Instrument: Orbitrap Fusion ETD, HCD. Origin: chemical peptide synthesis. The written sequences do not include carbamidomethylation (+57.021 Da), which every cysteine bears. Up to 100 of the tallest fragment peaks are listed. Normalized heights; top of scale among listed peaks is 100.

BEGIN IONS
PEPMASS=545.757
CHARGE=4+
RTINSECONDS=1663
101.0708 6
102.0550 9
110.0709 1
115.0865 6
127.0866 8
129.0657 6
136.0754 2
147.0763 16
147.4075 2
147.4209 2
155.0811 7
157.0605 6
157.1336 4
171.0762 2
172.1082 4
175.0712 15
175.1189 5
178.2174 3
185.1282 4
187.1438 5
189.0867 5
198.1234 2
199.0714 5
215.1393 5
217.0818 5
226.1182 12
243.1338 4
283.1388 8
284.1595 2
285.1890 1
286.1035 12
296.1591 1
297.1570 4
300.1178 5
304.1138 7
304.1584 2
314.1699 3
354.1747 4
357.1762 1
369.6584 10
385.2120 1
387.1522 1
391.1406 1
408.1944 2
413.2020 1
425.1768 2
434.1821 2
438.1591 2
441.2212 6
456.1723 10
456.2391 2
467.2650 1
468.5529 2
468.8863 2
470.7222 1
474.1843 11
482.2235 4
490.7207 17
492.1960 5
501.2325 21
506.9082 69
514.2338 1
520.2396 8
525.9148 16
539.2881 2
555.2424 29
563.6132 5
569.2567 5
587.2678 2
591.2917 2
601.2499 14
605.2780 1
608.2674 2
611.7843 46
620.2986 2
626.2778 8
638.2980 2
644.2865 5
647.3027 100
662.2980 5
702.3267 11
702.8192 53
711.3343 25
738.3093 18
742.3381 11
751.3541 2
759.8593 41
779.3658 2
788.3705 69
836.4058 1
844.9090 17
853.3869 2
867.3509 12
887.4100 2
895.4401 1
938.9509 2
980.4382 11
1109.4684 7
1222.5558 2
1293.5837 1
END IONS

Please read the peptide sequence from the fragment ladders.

For precursor m/z 545.757 and charge 4+: neutral mass 2178.999 Da.

y ladder as read from the C-terminus, with water plus a proton (19.018) as the base:
y1 175.1189: +156.1011 = R
y2 304.1584: +129.0395 = E
y3 441.2212: +137.0628 = H
y4 601.2499: +160.0287 = C(+57.02)
y5 738.3093: +137.0594 = H
y6 867.3509: +129.0416 = E
y7 980.4382: +113.0873 = L/I
y8 1109.4684: +129.0302 = E
y9 1222.5558: +113.0874 = L/I
Subtract the last y ion from the whole peptide (MH+): 957.45 = an unresolved gap

b ladder from the N-terminus, baseline proton = 1.007:
b2 175.0712: +174.0639 = a mass that would fit S + S
b3 304.1138: +129.0426 = E
b4 391.1406: +87.0268 = S
b5 492.1960: +101.0554 = T
b6 605.2780: +113.0820 = L/I
b7 662.2980: +57.0200 = G
b9 887.4100: +225.1120 = a gap, perhaps P + Q

Between the cleavages of b 887.4100 and y 1222.5558, by the precursor mass: 71.05 = A

Result: [gap 174.0639]ESTLG[gap 225.1120]ALELEHCHER, incomplete where a mass is shown. I and L are not distinguished.

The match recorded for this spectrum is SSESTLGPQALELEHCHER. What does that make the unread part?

SS accounts for the 174.0639 gap (calc. 174.064).
PQ accounts for the 225.1120 gap (calc. 225.111).
Peptide mass: 2178.996 Da (calculated).

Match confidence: 99%
Peak annotations: Imm-Q = 101.0708 | Imm-E = 102.0550 | Imm-H = 110.0709 | int GP-CO = 127.0866 | a2+ = 147.0763 | int GP = 155.0811 | b2-H2O+ = 157.0605 | int AL-CO = 157.1336 | int ST-H2O = 171.0762 | b2+ = 175.0712 | y1+ = 175.1189 | int AL = 185.1282 | int TL-CO = 187.1438 | int ST = 189.0867 | int PQ-CO = 198.1234 | int SE-H2O = 199.0714 | int TL = 215.1393 | int SE = 217.0818 | int PQ = 226.1182 | int LE = 243.1338 | int GPQ = 283.1388 | b3-H2O+ = 286.1035 | int ALE-H2O = 296.1591 | int PQA = 297.1570 | b3+ = 304.1138 | y2+ = 304.1584 | int ALE = 314.1699 | int GPQA = 354.1747 | y5++ = 369.6584 | b4+ = 391.1406 | y9+++ = 408.1944 | y6-H2O++ = 425.1768 | y6++ = 434.1821 | y3+ = 441.2212 | b5-H2O+ = 474.1843 | y7++ = 490.7207 | b5+ = 492.1960 | y12+++ = 506.9082 | y13+++ = 525.9148 | int PQALE = 539.2881 | y8++ = 555.2424 | y14+++ = 563.6132 | b6-H2O+ = 587.2678 | y4+ = 601.2499 | b6+ = 605.2780 | y9++ = 611.7843 | y10-H2O++ = 638.2980 | b7-H2O+ = 644.2865 | y10++ = 647.3027 | b7+ = 662.2980 | y11-H2O++ = 702.3267 | y11-NH3++ = 702.8192 | y11++ = 711.3343 | y5+ = 738.3093 | y12-NH3++ = 751.3541 | y12++ = 759.8593 | y13-H2O++ = 779.3658 | y13++ = 788.3705 | y14-NH3++ = 836.4058 | y14++ = 844.9090 | y6+ = 867.3509 | b9+ = 887.4100 | y15++ = 895.4401 | y7+ = 980.4382 | y8+ = 1109.4684 | y9+ = 1222.5558